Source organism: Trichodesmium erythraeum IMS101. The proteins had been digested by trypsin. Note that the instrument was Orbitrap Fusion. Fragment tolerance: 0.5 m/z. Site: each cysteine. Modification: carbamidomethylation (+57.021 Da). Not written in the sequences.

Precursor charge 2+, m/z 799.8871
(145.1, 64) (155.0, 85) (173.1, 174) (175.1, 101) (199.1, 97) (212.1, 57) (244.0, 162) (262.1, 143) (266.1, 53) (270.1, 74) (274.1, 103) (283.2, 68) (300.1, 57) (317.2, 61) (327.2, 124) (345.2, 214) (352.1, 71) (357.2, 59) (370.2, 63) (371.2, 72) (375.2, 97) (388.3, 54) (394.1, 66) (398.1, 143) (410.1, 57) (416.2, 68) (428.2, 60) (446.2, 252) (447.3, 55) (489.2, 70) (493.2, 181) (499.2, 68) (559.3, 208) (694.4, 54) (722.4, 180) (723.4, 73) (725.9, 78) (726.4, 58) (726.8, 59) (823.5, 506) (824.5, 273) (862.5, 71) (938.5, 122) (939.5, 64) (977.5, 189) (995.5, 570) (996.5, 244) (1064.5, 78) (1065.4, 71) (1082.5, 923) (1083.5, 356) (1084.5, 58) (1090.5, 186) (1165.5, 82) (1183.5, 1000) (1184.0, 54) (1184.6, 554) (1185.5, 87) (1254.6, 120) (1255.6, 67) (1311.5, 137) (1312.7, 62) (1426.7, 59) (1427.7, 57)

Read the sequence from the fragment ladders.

Precursor m/z 799.8871 at 2+ works out to 1597.760 Da neutral mass.

y series, C-terminal end first, starting from the mass of water plus a proton (19.018):
y1 175.1: +156.1 = R
y2 262.1: +87.0 = S
y3 375.2: +113.1 = L/I
y4 446.2: +71.0 = A
y5 559.3: +113.1 = L/I
y6 722.4: +163.1 = Y
y7 823.5: +101.1 = T
y8 938.5: +115.0 = D
y9 995.5: +57.0 = G
y10 1082.5: +87.0 = S
y11 1183.5: +101.0 = T
y12 1254.6: +71.1 = A
y13 1311.5: +56.9 = G
y14 1426.7: +115.2 = D
From the final y ion to the whole peptide (MH+): 172.1 = a mass that would fit A + T, or D + G

b series, read from the N-terminus, starting from a proton (1.007):
b2 173.1: +172.1 = a mass that would fit A + T, or D + G
b4 345.2: +172.1 = a mass that would fit A + T, or D + G
b5 416.2: +71.0 = A

These singly charged ions give only part of the sequence: {172.1}DGATSGDTYLALSR. I and L are not distinguished.

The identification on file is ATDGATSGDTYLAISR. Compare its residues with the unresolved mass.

AT weighs 172.085, for the gap of 172.1.
Whole peptide: calculated 1597.758 Da, measured 1597.760.

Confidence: 0.99
Interpreted peaks: 145.1: a2; 155.0: b2-H2O; 173.1: b2; 175.1: y1; 244.0: y2-H2O; 262.1: y2; 270.1: b3-H2O; 317.2: a4; 327.2: b4-H2O; 345.2: b4; 357.2: y3-H2O; 375.2: y3; 388.3: a5; 398.1: b5-H2O; 416.2: b5; 428.2: y4-H2O; 446.2: y4; 447.3: y4 isotope; 489.2: a6; 499.2: b6-H2O; 559.3: y5; 722.4: y6; 723.4: y6 isotope; 823.5: y7; 824.5: y7 isotope; 938.5: y8; 939.5: y8 isotope; 977.5: y9-H2O; 995.5: y9; 996.5: y9 isotope; 1064.5: y10-H2O; 1082.5: y10; 1083.5: y10 isotope; 1165.5: y11-H2O; 1183.5: y11; 1254.6: y12; 1255.6: y12 isotope; 1311.5: y13; 1312.7: y13 isotope; 1426.7: y14; 1427.7: y14 isotope